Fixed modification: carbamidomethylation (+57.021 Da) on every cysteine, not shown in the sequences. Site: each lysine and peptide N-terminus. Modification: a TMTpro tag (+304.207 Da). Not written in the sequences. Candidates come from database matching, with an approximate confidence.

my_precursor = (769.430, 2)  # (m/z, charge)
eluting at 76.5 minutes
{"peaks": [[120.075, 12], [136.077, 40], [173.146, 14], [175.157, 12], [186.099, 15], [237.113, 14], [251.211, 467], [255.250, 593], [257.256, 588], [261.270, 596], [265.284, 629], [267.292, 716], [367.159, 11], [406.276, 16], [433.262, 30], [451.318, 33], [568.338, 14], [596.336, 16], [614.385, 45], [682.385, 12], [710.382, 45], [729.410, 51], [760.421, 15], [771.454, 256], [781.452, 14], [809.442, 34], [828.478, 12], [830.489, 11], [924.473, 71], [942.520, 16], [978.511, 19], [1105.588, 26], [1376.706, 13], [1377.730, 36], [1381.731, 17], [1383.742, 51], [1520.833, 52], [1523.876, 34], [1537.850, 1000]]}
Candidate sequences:
1) QYNVDYK - 0.90
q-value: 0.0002; Protein match: COP9 signalosome complex subunit 4 (Cops4, G3IA32); Residues: 138-144; Taxon: Cricetulus griseus; Precursor neutral mass: 1536.845 Da; Residues the ladder does not order: none
Peak identities: 451.318 -> y(1), 614.385 -> y(2), 729.410 -> y(3), 828.478 -> y(4), 942.520 -> y(5), 1105.588 -> y(6), 596.336 -> b(2), 710.382 -> b(3), 809.442 -> b(4), 924.473 -> b(5), 568.338 -> a(2), 682.385 -> a(3), 781.452 -> a(4), 760.421 -> p-H2O(2+), 1537.850 -> p, 136.077 -> imm Y

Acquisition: This sample is of Cricetulus griseus origin. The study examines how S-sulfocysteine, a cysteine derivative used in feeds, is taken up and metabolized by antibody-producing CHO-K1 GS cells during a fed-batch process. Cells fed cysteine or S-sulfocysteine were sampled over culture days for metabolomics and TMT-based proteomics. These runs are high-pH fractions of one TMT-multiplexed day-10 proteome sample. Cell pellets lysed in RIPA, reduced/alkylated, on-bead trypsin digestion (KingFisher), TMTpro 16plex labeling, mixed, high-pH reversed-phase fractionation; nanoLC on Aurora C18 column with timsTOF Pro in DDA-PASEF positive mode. Sample details: run type: fraction series; strain: CHO-K1 GS; material: cells; extract: tryptic peptides, high pH reversed-phase fraction; fraction: fraction 2. Protease for the digest: trypsin. The experiment used timsTOF Pro as its mass spectrometer.